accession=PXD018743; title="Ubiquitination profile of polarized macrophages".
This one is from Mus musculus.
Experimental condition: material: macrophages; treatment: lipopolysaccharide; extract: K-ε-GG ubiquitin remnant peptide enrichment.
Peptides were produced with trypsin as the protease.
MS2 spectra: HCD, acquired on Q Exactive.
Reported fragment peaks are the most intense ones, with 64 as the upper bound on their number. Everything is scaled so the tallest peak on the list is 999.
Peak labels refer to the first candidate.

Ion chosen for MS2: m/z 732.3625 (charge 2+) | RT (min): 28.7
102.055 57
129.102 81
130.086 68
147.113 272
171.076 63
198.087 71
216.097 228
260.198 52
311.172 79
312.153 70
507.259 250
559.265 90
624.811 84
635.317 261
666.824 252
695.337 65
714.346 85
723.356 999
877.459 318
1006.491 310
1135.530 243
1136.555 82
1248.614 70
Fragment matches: 147.113 y1, 260.198 y2, 507.259 y4, 635.317 y5, 877.459 y6, 1006.491 y7, 1135.530 y8, 1248.614 y9, 624.811 y9++, 216.097 b2, 129.102 y1-H2O, 130.086 y1-NH3, 559.265 y8-H2O++, 198.087 b2-H2O, 311.172 b3-H2O, 312.153 b3-NH3, 723.356 parent-H2O++, 102.055 immonium E
Candidate: QSLEEK(+114.04)QSC(+57.02)LK - confident, 99%
Modifications: a diglycine remnant of ubiquitin on K6 and carbamidomethylation on C9
Matched intensity: 87%
Bonds covered: 8 of 10
Neutral mass: 1462.710 Da
Order not fixed by the main ion series: Q1-S2, S8-C9